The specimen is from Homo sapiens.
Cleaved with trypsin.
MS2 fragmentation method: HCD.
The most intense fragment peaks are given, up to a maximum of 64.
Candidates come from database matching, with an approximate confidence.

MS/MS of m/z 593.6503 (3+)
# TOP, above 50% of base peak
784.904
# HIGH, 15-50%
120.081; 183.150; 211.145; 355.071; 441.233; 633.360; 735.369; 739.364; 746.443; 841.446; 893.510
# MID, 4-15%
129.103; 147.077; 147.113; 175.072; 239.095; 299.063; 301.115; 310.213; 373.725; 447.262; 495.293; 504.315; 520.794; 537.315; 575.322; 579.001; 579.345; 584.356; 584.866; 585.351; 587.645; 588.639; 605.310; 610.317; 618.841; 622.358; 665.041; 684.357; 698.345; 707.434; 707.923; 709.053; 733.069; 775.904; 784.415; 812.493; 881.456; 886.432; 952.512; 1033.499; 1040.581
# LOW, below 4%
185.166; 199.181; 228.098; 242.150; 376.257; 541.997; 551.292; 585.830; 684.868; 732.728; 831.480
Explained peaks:
  147.113 y1
  376.257 y3
  504.315 y4
  633.360 y5
  746.443 y6
  373.725 y6²⁺
  893.510 y7
  447.262 y7²⁺
  1040.581 y8
  520.794 y8²⁺
  735.369 y12²⁺
  784.904 y13²⁺
  841.446 y14²⁺
  211.145 b2
  310.213 b3
  495.293 b5
  610.317 b6
  739.364 b7
  886.432 b8
  1033.499 b9
  129.103 y1-H2O
  698.345 y11-NH3²⁺
  775.904 y13-H2O²⁺
  183.150 a2
  587.645 parent-H2O³⁺
  301.115 internal GQD
  120.081 imm(F)
Proposed sequence: PLVGQDEFFLEQTKK, probability 99%
Modified residues: none | Molecular formula: C82H127N19O25 | Mass error: +2.3 ppm | Intensity explained: 67% | Neutral mass: 1777.929 Da